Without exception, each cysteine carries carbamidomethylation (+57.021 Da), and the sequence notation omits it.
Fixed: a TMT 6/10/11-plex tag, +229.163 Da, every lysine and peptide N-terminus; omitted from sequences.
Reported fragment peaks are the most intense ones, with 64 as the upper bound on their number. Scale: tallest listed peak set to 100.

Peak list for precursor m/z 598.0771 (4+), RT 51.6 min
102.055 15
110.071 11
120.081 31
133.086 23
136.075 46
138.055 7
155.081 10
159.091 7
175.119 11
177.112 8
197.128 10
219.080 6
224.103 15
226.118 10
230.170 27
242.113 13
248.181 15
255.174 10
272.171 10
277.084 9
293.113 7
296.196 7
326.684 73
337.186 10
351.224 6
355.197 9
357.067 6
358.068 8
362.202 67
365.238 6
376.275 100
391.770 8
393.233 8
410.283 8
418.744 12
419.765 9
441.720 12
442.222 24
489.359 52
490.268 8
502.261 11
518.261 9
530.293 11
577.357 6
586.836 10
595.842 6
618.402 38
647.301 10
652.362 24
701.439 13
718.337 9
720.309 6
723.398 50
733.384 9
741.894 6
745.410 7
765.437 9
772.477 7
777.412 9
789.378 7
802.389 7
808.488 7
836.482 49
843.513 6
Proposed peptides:
1. HGIDALPGSLYEAAM[+15.9949]ELK (almost certain, 99%)
Modifications: oxidation on M15
Formula: C101[13C]8H175N23[15N]2O32S
Calculated mass: 2388.2765 Da
Mass error: +1.2 ppm
Bond coverage: 10 of 17
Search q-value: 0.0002
Measured neutral mass: 2388.279 Da
Peak assignments:
mz,ion
376.28,y(1)
326.68,b(4)(2+)
362.20,b(5)(2+)
489.36,y(2)
723.40,b(5)
836.48,b(6)
136.08,imm Y
618.40,y(3)
230.17,intact tag
652.36,b(4)
102.06,imm E
224.10,int. PGS-H2O
242.11,int. PGS
701.44,y(4)-CH4SO
418.74,b(6)(2+)
110.07,imm H
530.29,b(9)-H2O(2+)
155.08,int. PG
586.84,b(10)-H2O(2+)
647.30,int. PGSLYE
355.20,int. LPGS
765.44,y(4)
277.08,int. M[+15.9949]E
518.26,int. PGSLY
777.41,b(13)(2+)
772.48,y(5)-CH4SO
293.11,int. YE
808.49,a(6)
219.08,int. AM[+15.9949]
843.51,y(6)-CH4SO
741.89,b(12)(2+)
595.84,b(10)(2+)

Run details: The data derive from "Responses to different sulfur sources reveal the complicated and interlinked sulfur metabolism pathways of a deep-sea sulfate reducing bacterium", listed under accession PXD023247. This one is from Oceanidesulfovibrio marinus. Recorded for this sample: run type: fraction series; strain: CS1; material: cells. Protease: trypsin. Mass spectrometer: Q Exactive Plus. Fragmentation method: HCD.